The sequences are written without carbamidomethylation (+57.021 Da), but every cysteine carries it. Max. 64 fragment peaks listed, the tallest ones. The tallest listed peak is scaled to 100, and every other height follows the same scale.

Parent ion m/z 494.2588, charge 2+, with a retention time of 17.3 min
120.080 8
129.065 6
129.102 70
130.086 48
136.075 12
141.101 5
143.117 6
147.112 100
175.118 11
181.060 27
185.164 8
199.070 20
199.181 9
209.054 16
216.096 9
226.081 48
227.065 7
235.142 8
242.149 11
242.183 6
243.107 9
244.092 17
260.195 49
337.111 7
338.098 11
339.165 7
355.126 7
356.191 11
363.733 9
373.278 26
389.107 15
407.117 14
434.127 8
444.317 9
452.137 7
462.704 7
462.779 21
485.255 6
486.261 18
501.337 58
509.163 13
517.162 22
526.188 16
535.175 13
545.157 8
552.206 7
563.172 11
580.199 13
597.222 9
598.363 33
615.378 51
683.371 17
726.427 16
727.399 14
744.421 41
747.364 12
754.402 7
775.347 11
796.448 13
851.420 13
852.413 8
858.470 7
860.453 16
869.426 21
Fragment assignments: 147.11 y1 +K | 260.20 y2 +I | 373.28 y3 +L | 444.32 y4 +A | 501.34 y5 +G | 615.38 y6 +N | 744.42 y7 +E | 858.47 y8 +N | 244.09 b2 +EN | 129.10 y1-H2O | 130.09 y1-NH3 | 242.18 y2-H2O | 727.40 y7-NH3 | 226.08 b2-H2O | 227.07 b2-NH3 | 355.13 b3-H2O | 526.19 b5-H2O | 597.22 b6-H2O | 216.10 a2 | 485.26 precursor-H2O 2+ | 129.07 internal GA | 242.15 internal GAL | 243.11 internal NGA | 356.19 internal NGAL
Sequence: ENENGALIK - very strong
Mods: none | Theoretical neutral mass: 986.5033 Da | Precursor mass error: -0.2 ppm | Intensity explained: 56% | From protein: tRNA (32-2'-O)-methyltransferase regulator THADA (CELE_Y92H12A.5, W6RTG0) | Taxon: Caenorhabditis elegans | Precursor neutral mass: 986.503 Da | Order not fixed by the main ion series: none

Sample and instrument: The sample was obtained from Caenorhabditis elegans. Embryo extracts incubated with GFP-Trap beads, washed, boiled in SDS buffer, SDS-PAGE and in-gel digestion; nanoLC (C18, 73-min gradient) on Orbitrap Exploris 480 with FAIMS Pro (CV -45/-65), DDA, label-free quantification. Conditions of this sample: material: embryos; treatment: heat stress (26 °C); extract: GFP-Trap immunoprecipitation. Digestion: trypsin. The peptide ions were fragmented by HCD; the mass spectrometer was Orbitrap Exploris 480.